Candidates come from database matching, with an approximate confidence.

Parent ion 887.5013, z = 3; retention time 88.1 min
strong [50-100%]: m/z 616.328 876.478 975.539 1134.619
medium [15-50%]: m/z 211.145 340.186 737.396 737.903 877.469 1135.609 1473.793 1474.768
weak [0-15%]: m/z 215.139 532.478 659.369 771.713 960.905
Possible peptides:
1. ASLVLIAHDVDPIELVVFLPALC[+57.0215]R	0.60
Precursor neutral mass: 2659.482 Da
Marked peaks:
* 211.145 = internal PI
* 340.186 = internal PIE
* 616.328 = y5
* 737.396 = b14^2+
* 737.903 = b14^2+ iso1
* 876.478 = y7
* 975.539 = y8
* 1134.619 = b11
* 1473.793 = b14

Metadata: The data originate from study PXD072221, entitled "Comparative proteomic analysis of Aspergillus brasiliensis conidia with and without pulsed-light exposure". Species: Aspergillus brasiliensis CBS 101740. Conditions of this sample: strain: CBS 101740; material: conidia; treatment: untreated control; dose: 0 J/cm2. Proteolytic enzyme: trypsin. MS used: Q Exactive HF.